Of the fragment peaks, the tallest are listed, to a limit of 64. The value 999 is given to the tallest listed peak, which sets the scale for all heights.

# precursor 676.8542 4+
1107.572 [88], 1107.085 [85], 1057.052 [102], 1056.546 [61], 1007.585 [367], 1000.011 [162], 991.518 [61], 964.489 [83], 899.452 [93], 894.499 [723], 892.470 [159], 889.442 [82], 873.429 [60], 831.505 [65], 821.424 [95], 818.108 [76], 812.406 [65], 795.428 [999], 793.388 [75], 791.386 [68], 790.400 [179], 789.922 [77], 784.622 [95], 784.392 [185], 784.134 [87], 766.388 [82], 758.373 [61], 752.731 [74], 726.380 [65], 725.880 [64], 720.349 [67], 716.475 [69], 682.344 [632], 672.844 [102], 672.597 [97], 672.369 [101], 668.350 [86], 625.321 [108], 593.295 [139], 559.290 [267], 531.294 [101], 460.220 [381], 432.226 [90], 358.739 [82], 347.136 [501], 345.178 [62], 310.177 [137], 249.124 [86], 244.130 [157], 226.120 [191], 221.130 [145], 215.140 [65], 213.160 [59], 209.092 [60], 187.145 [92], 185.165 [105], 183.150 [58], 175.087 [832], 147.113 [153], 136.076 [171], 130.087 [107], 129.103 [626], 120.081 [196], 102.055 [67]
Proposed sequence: DKTFTIADYAKLDFDEDSGKIALK
Certainty: probable
Alternatives: none
Modified residues: none
Formula: C122H190N28O41
Mass error: +8.6 ppm
Matched intensity: 28%
From protein: S-layer protein (slp, Q6M088)
Protein positions: 428-451
Protein's organism: Methanococcus maripaludis
Precursor neutral mass: 2703.388 Da
Stretches of unproven order: D1-K2, D8-A10, L12-E16, S18-L23
What each peak is: {"147.11": "y1", "716.48": "y7", "358.74": "y7^2", "831.51": "y8", "725.88": "y13^2", "789.92": "y14^2", "964.49": "y17^2", "1000.01": "y18^2", "1056.55": "y19^2", "1107.09": "y20^2", "244.13": "b2", "345.18": "b3", "593.30": "b5", "129.10": "y1-H2O", "130.09": "y1-NH3", "226.12": "b2-H2O", "672.60": "parent-NH3^4", "102.06": "imm E", "120.08": "imm F", "136.08": "imm Y", "672.84": "parent-NH3^4 M+1", "726.38": "y13^2 M+1", "1057.05": "y19^2 M+1"}

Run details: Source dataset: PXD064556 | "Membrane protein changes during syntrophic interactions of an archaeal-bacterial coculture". Organisms in this study: Nitratidesulfovibrio vulgaris str. Hildenborough and Methanococcus maripaludis S2. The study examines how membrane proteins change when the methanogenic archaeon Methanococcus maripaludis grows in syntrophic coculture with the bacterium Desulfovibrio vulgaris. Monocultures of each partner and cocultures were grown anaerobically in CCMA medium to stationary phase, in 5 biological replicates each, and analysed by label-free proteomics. Sample details: material: whole cells; medium: CCMA medium, anaerobic, 37 °C; time: stationary phase. Proteins were subjected to digestion with trypsin. Mass spectrometer Orbitrap Exploris 480, fragmentation HCD.